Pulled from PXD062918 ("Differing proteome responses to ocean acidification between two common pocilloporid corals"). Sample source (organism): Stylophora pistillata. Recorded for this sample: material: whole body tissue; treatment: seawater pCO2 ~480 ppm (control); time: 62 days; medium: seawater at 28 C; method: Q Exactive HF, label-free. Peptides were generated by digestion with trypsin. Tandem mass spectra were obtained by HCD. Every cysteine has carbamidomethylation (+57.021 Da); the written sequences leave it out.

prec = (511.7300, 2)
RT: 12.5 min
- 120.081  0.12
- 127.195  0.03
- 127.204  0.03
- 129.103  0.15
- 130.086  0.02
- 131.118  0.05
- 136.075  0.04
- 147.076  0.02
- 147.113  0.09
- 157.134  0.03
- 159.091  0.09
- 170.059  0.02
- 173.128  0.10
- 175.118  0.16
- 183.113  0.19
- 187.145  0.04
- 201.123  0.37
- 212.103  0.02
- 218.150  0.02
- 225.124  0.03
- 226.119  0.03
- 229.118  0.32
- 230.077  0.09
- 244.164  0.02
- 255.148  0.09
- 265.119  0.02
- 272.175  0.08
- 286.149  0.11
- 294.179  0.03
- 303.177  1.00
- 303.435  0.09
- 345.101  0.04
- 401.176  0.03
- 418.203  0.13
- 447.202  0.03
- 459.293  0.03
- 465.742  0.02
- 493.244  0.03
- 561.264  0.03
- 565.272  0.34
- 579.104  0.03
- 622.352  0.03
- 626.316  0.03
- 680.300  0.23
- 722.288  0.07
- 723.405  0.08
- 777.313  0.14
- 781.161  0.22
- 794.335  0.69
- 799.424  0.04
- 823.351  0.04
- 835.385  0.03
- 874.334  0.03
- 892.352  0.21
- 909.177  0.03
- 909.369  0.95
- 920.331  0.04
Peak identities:
ion	m/z
y1+	175.118
y2+	303.177
y3+	418.203
y4+	565.272
y5+	680.300
y6+	794.335
y7+	909.369
b2+	229.118
y2-NH3+	286.149
y3-NH3+	401.176
y6-NH3+	777.313
a2+	201.123
int. DN	230.077
int. DND	345.101
Imm-F	120.081
Plausible peptides: {"IDNDFDQR": "99%"}
Modifications: none
Monoisotopic mass: 1021.4465 Da
Organism: Stylophora pistillata
Residues whose order the peaks leave open: none